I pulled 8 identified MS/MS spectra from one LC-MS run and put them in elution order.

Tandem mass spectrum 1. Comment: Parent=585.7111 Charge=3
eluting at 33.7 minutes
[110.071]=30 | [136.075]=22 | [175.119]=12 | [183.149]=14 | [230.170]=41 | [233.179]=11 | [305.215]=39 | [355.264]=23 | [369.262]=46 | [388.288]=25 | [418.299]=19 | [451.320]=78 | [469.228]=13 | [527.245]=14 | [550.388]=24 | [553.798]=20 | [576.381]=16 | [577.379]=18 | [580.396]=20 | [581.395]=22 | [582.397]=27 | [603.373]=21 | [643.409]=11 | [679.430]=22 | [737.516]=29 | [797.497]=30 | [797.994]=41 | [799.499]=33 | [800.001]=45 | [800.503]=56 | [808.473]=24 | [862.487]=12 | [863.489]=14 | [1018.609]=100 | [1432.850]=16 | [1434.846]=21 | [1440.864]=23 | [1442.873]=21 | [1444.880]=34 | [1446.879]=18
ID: (tmtpro)-K(tmtpro)PIEEVK(tmtpro) - confident
Modified residues: a TMTpro tag on the N-terminus, a TMTpro tag on K1 and a TMTpro tag on K7
Matched intensity: 36%
Backbone bonds with an ion: 5 of 6
Source protein: Kinetochore-associated protein 1 (KNTC1, P50748)
Taxon: Homo sapiens
Observed mass: 1754.111 Da
Order not shown by the fragments: P2-I3
Assignments:
- 305.215: cleaved tag
- 369.262: b1^2+
- 451.320: y1
- 469.228: internal PIEE
- 550.388: y2
- 603.373: b5^2+
- 679.430: y3
- 737.516: b1
- 808.473: y4
- 1018.609: y6

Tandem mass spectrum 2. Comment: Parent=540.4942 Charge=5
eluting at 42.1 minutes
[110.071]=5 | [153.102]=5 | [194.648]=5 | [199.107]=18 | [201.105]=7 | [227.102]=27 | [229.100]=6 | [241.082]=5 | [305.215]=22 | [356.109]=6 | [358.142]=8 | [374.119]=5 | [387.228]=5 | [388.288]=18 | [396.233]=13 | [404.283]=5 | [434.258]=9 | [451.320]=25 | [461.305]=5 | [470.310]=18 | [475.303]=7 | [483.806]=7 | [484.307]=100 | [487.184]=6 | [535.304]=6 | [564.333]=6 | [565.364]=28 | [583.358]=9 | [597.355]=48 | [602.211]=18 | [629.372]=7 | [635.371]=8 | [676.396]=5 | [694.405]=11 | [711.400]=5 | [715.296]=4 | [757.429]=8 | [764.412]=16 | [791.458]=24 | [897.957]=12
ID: (tmtpro)-ETK(tmtpro)PEPMEEDLPENK(tmtpro) - confident
Modified residues: a TMTpro tag on the N-terminus, a TMTpro tag on K3 and a TMTpro tag on K15
Matched intensity: 77%
Backbone bonds with an ion: 10 of 14
Source protein: Stress-induced-phosphoprotein 1 (STIP1, P31948)
Taxon: Homo sapiens
Observed mass: 2697.435 Da
Order not shown by the fragments: P4-E5, P6-M7, E8-D10
Assignments:
- 199.107: internal PE-CO
- 201.105: internal PM-CO
- 227.102: internal PE
- 229.100: internal PM
- 305.215: cleaved tag
- 356.109: internal EED-H2O
- 358.142: internal EPM
- 374.119: internal EED
- 387.228: y4-H2O^2+
- 396.233: y4^2+
- 434.258: b1
- 451.320: y1
- 475.303: b3-H2O^2+
- 484.307: b3^2+
- 487.184: internal EPME
- 535.304: b2
- 565.364: y2
- 597.355: b5^2+
- 602.211: internal PMEED
- 676.396: y3-H2O
- 694.405: y3
- 711.400: b7^2+
- 715.296: internal PMEEDL
- 791.458: y4
- 897.957: b10^2+

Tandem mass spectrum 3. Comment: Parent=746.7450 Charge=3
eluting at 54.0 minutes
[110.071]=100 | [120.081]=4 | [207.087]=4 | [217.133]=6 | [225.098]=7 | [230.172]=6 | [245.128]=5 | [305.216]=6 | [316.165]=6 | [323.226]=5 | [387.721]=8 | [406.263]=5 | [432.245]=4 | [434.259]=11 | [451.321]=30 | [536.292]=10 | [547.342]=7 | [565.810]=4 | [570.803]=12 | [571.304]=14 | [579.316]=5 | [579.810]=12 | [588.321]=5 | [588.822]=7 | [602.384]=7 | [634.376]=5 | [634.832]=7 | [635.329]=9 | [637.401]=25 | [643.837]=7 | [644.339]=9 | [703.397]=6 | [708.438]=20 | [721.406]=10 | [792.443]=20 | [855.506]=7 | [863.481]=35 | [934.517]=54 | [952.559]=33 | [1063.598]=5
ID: (tmtpro)-EISSAAAHSQPFAWK(tmtpro) - confident
Modified residues: a TMTpro tag on the N-terminus and a TMTpro tag on K15
Matched intensity: 91%
Backbone bonds with an ion: 14 of 14
Source protein: Gem-associated protein 4 (GEMIN4, P57678)
Taxon: Homo sapiens
Observed mass: 2237.213 Da
Order not shown by the fragments: none
Assignments:
- 110.071: imm H
- 120.081: imm F
- 207.087: internal HS-H2O
- 217.133: internal PF-CO
- 225.098: internal HS
- 245.128: internal PF
- 305.216: cleaved tag
- 316.165: internal PFA
- 406.263: a1
- 434.259: b1
- 451.321: y1
- 536.292: b8^2+
- 547.342: b2
- 570.803: b9-H2O^2+
- 571.304: b9-H2O^2+ isotope
- 579.810: b9^2+
- 634.376: b3
- 634.832: b10-H2O^2+
- 635.329: b10-NH3^2+
- 637.401: y2
- 643.837: b10^2+
- 644.339: y8-NH3^2+
- 703.397: b4-H2O
- 708.438: y3
- 721.406: b4
- 792.443: b5
- 855.506: y4
- 863.481: b6
- 934.517: b7
- 952.559: y5
- 1063.598: y6-NH3

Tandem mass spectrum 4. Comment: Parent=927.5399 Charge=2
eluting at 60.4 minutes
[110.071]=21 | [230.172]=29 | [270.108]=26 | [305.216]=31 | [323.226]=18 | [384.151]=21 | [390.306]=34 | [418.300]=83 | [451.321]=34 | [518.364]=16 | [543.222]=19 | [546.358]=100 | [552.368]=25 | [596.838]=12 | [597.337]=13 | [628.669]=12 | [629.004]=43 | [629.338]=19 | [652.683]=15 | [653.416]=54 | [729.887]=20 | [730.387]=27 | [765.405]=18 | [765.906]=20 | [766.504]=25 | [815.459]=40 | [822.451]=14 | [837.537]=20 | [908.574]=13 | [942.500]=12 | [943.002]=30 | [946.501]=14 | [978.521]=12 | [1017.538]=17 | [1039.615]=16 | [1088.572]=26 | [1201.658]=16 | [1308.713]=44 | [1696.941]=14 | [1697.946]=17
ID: (tmtpro)-LQPGDMAAITTK(tmtpro) - confident
Modified residues: a TMTpro tag on the N-terminus and a TMTpro tag on K12
Matched intensity: 63%
Backbone bonds with an ion: 9 of 11
Source protein: Superkiller complex protein 2 (SKIC2, Q15477)
Taxon: Homo sapiens
Observed mass: 1853.065 Da
Order not shown by the fragments: P3-D5
Assignments:
- 270.108: internal PGD
- 305.216: cleaved tag
- 390.306: a1
- 418.300: b1
- 451.321: y1
- 518.364: a2
- 543.222: internal PGDMAA
- 546.358: b2
- 552.368: y2
- 653.416: y3
- 766.504: y4
- 815.459: b5
- 837.537: y5
- 908.574: y6
- 946.501: b6
- 1017.538: b7
- 1039.615: y7
- 1088.572: b8
- 1201.658: b9
- 1308.713: y10

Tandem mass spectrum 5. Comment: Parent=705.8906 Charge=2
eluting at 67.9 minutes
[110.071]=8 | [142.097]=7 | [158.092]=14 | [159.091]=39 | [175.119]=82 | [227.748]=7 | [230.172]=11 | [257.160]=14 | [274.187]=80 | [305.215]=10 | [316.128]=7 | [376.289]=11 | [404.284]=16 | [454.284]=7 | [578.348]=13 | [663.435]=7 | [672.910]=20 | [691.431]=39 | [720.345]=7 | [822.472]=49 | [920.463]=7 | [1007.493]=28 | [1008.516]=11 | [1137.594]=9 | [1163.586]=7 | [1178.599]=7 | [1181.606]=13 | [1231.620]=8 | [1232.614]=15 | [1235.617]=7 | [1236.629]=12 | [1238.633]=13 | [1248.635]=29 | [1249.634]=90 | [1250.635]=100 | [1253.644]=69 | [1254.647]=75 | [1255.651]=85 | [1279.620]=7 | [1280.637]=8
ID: (tmtpro)-VSSLMWEVR - confident
Modified residues: a TMTpro tag on the N-terminus
Matched intensity: 41%
Backbone bonds with an ion: 7 of 8
Source protein: PH-interacting protein (PHIP, Q8WWQ0)
Taxon: Homo sapiens
Observed mass: 1409.767 Da
Order not shown by the fragments: W6-E7
Assignments:
- 158.092: y1-NH3
- 159.091: imm W
- 175.119: y1
- 257.160: y2-NH3
- 274.187: y2
- 305.215: cleaved tag
- 376.289: a1
- 404.284: b1
- 578.348: b3
- 663.435: a4
- 691.431: b4
- 720.345: y5
- 822.472: b5
- 920.463: y7
- 1007.493: y8
- 1137.594: b7

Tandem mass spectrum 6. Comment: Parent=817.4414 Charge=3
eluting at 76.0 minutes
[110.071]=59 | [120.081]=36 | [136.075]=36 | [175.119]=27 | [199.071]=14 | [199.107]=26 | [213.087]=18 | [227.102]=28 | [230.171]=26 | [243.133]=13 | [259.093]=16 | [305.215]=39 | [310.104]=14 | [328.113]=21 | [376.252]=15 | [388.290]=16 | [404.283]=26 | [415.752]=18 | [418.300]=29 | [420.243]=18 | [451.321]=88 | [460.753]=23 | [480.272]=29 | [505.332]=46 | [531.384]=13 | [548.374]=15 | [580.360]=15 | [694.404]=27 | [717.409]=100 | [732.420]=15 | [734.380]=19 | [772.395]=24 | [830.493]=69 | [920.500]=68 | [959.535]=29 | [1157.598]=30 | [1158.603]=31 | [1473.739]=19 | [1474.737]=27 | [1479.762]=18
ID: (tmtpro)-VTPDIEESLLEPENEK(tmtpro) - confident
Modified residues: a TMTpro tag on the N-terminus and a TMTpro tag on K16
Matched intensity: 58%
Backbone bonds with an ion: 9 of 15
Source protein: Scaffold attachment factor B2 (SAFB2, Q14151)
Taxon: Homo sapiens
Observed mass: 2449.302 Da
Order not shown by the fragments: P3-D4, E7-E11, P12-E13
Assignments:
- 199.107: internal TP
- 213.087: internal PD
- 227.102: internal EP
- 243.133: internal IE
- 259.093: internal EE
- 305.215: cleaved tag
- 404.283: b1
- 451.321: y1
- 460.753: y5^2+
- 505.332: b2
- 580.360: y2
- 694.404: y3
- 717.409: b4
- 830.493: b5
- 920.500: y5
- 959.535: b6
- 1157.598: b8-H2O
- 1158.603: b8-H2O isotope

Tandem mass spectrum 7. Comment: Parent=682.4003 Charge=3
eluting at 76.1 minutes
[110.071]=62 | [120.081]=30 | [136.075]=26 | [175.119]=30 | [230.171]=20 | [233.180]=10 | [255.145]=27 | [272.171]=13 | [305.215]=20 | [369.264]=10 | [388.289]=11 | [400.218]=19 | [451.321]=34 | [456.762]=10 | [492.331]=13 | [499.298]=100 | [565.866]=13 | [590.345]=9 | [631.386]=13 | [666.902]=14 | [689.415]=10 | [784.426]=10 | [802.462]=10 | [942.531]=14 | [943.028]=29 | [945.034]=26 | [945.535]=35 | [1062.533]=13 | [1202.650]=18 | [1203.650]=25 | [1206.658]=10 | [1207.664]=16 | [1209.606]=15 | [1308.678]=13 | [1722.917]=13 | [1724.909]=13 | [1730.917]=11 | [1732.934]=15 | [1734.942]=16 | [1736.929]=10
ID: (tmtpro)-K(tmtpro)VFFMAVDGVAPR - confident
Modified residues: a TMTpro tag on the N-terminus and a TMTpro tag on K1
Matched intensity: 43%
Backbone bonds with an ion: 10 of 12
Source protein: 5'-3' exoribonuclease 1 (XRN1, Q8IZH2)
Taxon: Homo sapiens
Observed mass: 2044.179 Da
Order not shown by the fragments: V7-D8, V10-A11
Assignments:
- 120.081: imm F
- 175.119: y1
- 255.145: y2-NH3
- 272.171: y2
- 305.215: cleaved tag
- 369.264: b1^2+
- 492.331: b3^2+
- 499.298: y5
- 565.866: b4^2+
- 631.386: b5^2+
- 666.902: b6^2+
- 784.426: y8
- 802.462: b9^2+
- 1062.533: y10
- 1209.606: y11
- 1308.678: y12

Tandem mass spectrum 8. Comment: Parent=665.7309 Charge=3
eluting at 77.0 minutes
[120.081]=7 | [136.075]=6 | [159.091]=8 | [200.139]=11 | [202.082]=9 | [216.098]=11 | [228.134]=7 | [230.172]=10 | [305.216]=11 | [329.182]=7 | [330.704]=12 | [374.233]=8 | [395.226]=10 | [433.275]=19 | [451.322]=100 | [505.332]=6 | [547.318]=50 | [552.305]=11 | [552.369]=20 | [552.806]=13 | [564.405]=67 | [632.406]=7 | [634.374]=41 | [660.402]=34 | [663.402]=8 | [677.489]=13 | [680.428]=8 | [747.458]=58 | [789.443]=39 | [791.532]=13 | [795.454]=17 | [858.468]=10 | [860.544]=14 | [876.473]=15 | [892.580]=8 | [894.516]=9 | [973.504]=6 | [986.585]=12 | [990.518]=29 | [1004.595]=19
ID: (tmtpro)-QNLESNLTNLIK(tmtpro) - confident
Modified residues: a TMTpro tag on the N-terminus and a TMTpro tag on K12
Matched intensity: 60%
Backbone bonds with an ion: 11 of 11
Source protein: E3 ubiquitin-protein ligase Midline-1 (MID1, O15344)
Taxon: Homo sapiens
Observed mass: 1994.171 Da
Order not shown by the fragments: none
Assignments:
- 200.139: internal NL-CO
- 202.082: internal SN
- 216.098: internal TN
- 228.134: internal NL
- 305.216: cleaved tag
- 329.182: internal NLT
- 433.275: b1
- 451.322: y1
- 547.318: b2
- 564.405: y2
- 632.406: a3
- 660.402: b3
- 677.489: y3
- 789.443: b4
- 791.532: y4
- 858.468: b5-H2O
- 876.473: b5
- 892.580: y5
- 990.518: b6

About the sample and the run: The analysed material came from Homo sapiens. Recorded for this sample: material: cells. Proteins were proteolysed with trypsin. Peptide fragmentation: HCD.